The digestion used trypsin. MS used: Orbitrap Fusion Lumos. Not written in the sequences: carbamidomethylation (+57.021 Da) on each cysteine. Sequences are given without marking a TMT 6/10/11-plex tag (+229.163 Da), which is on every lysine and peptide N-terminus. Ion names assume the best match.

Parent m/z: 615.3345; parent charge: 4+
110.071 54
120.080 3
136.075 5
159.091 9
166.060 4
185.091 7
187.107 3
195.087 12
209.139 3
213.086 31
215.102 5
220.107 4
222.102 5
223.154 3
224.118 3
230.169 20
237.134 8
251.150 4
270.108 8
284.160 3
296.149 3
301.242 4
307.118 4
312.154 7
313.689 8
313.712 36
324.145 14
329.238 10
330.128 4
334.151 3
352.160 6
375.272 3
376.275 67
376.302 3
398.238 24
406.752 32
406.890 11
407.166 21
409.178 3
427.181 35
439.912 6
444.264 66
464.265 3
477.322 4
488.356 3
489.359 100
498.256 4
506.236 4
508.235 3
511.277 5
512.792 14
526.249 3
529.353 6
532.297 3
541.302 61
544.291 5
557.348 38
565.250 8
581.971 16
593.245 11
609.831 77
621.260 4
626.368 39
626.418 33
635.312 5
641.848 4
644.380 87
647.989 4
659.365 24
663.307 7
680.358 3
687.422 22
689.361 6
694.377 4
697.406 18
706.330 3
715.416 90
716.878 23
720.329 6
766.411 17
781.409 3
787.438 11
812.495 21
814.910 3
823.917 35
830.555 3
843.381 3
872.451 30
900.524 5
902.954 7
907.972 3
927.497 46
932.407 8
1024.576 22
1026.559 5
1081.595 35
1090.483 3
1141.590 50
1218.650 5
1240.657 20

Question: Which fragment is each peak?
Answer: {"376.275": "y1 +K", "489.359": "y2 +L", "626.418": "y3 +H", "313.712": "y3^2", "812.495": "y4 +W", "406.752": "y4^2", "464.265": "y5^2 +D", "1024.576": "y6 +P", "512.792": "y6^2", "1081.595": "y7 +G", "541.302": "y7^2", "1218.650": "y8 +H", "609.831": "y8^2", "406.890": "y8^3", "659.365": "y9^2 +V", "439.912": "y9^3", "716.878": "y10^2 +D", "511.277": "y11^3 +V", "872.451": "y13^2 +PD", "581.971": "y13^3", "907.972": "y14^2 +A", "329.238": "b1 +V", "444.264": "b2 +D", "557.348": "b3 +I", "644.380": "b4 +S", "715.416": "b5 +A", "927.497": "b7 +PD", "1026.559": "b8 +V", "1141.590": "b9 +D", "1240.657": "b10 +V", "689.361": "b11^2 +H", "823.917": "b14^2 +GPD", "398.238": "y4-NH3^2", "532.297": "y7-H2O^2", "626.368": "b4-H2O", "697.406": "b5-H2O", "680.358": "b11-H2O^2", "814.910": "b14-H2O^2", "301.242": "a1", "529.353": "a3", "687.422": "a5", "185.091": "int PD-CO", "187.107": "int DV-CO", "195.087": "int HG", "209.139": "int VH-CO", "213.086": "int PD", "215.102": "int DV", "223.154": "int HL-CO", "237.134": "int VH", "251.150": "int HL", "270.108": "int GPD", "296.149": "int WH-CO", "312.154": "int PDV", "324.145": "int WH", "330.128": "int DVD", "352.160": "int DVH", "407.166": "int HGPD", "427.181": "int PDVD", "526.249": "int PDVDV", "663.307": "int PDVDVH", "110.071": "imm(H)", "159.091": "imm(W)", "230.169": "cleaved tag"}

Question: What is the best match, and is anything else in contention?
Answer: VDISAPDVDVHGPDWHLK (99%)

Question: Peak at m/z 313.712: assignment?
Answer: m/z: 313.712 | Ion: y3^2 | Description: the last 3 residues (HLK), charge 2+

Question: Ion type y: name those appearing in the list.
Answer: y1, y2, y3, y4, y5, y6, y7, y8, y9, y10, y11, y13 and y14.